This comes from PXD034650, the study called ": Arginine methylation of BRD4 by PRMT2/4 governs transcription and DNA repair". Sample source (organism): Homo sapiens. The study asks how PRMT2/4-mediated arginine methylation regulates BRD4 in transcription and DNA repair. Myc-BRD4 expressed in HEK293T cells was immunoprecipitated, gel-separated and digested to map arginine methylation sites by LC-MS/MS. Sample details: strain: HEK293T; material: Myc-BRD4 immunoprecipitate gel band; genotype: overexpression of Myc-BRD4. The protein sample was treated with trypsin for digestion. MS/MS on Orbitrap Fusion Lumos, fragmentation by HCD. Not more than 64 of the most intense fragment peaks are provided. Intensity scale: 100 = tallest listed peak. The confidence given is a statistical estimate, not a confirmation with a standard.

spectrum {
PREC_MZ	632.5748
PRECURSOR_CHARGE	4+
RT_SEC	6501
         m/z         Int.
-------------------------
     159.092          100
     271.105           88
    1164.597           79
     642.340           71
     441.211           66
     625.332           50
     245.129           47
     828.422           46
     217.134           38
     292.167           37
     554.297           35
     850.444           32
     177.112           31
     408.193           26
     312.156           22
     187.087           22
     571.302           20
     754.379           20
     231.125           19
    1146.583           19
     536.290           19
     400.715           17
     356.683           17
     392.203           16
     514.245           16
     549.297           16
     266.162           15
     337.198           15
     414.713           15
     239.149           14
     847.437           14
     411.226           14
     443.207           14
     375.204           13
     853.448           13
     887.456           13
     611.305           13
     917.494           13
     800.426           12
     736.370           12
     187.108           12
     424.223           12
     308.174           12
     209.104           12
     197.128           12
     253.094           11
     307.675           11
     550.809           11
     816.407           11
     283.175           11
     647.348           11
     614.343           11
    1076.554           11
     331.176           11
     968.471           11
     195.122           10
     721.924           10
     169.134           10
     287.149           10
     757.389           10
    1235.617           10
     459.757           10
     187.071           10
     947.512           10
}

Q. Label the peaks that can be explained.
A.
271.105	y2
441.211	y4
554.297	y5
625.332	y6
754.379	y7
853.448	y8
968.471	y9
1164.597	y11
850.444	y15++
266.162	b2
337.198	b3
571.302	b5
642.340	b6
828.422	b7
414.713	b7++
1235.617	b10
887.456	b15++
253.094	y2-H2O
536.290	y5-H2O
736.370	y7-H2O
1146.583	y11-H2O
614.343	a6
800.426	a7
169.134	internal PV-CO
197.128	internal PV
209.104	internal HA
217.134	internal PF-CO
245.129	internal PF
292.167	internal YK
308.174	internal GLH
312.156	internal PVD
408.193	internal PFY
411.226	internal PVDV
443.207	internal HAAY
611.305	internal PVDVEA
159.092	Imm-W

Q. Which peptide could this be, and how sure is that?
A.
1. KHAAYAWPFYKPVDVEALGLHD (0.99)

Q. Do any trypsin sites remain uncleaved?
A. 1, C-terminal to K1.

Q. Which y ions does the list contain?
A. y2, y4, y5, y6, y7, y8, y9, y11 and y15.

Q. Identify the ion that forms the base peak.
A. m/z 159.092 is Imm-W: the immonium ion of tryptophan.

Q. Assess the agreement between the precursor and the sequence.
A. The calculated m/z is 632.5747, so the error is +0.2 ppm.